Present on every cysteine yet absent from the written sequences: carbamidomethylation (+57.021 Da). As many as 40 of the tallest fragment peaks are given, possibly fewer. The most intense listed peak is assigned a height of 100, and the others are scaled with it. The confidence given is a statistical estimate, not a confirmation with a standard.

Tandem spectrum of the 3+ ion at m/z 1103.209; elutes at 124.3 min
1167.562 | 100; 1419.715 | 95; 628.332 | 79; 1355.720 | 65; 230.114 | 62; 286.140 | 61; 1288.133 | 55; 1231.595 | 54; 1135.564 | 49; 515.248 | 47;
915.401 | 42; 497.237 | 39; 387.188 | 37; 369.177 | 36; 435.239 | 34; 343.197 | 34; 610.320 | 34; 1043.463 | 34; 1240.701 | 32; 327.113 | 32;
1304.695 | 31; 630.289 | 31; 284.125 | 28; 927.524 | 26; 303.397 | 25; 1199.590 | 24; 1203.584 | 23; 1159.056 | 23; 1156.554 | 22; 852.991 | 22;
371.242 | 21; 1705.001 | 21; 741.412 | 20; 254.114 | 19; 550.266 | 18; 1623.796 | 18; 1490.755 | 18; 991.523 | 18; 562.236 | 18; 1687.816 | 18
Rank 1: none found
Observed mass: 3306.605 Da

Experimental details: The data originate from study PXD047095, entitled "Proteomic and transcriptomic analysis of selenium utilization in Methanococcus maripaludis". In terms of species, the sample is from Methanococcus maripaludis. The study asks which genes and proteins of the methanogenic archaeon Methanococcus maripaludis respond to selenium supply. Five replicate cultures grown with selenite (culture 0) were serially passaged eight times in selenium-free medium (cultures 1 to 8), and the proteome and transcriptome of selenium-adequate and selenium-depleted cells were compared. Selenium sources and putative transporter mutants were further tested with a reporter strain. The sample: strain: JJ (DSM 2067); genome: CP026606; material: cells; medium: McSe medium. Cleaved with trypsin. Fragment spectra were generated by HCD and measured on Q Exactive.